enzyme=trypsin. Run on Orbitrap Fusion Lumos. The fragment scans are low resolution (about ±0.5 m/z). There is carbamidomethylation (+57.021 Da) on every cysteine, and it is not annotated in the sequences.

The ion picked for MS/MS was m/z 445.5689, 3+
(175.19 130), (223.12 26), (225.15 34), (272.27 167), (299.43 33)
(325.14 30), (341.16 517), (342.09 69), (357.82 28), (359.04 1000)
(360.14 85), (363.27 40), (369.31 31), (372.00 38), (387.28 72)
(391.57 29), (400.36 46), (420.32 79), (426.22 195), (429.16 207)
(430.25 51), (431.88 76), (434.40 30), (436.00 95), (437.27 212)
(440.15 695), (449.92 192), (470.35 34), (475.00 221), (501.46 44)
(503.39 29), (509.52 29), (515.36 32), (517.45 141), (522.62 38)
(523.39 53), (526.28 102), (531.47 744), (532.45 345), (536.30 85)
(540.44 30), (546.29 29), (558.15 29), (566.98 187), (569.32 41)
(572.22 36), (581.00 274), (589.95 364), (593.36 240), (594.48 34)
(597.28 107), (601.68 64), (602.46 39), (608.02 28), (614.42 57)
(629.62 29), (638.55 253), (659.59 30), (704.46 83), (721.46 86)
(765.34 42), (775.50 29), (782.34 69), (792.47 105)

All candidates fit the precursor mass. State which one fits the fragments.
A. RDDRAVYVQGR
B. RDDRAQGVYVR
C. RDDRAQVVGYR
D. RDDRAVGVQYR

Best fit: B
Matched ions (b and y): 11 for A, 17 for B, 13 for C and 10 for D.

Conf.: 99%
Peak assignments: 175.19 -> y1, 437.27 -> y3, 536.30 -> y4, 593.36 -> y5, 721.46 -> y6, 792.47 -> y7, 475.00 -> y8++, 589.95 -> y10++, 387.28 -> b3, 614.42 -> b5, 400.36 -> b7++, 449.92 -> b8++, 531.47 -> b9++, 526.28 -> b4-NH3, 597.28 -> b5-NH3, 272.27 -> b4++ or b2, 581.00 -> b10++ or y10-H2O++, 594.48 -> y5 13C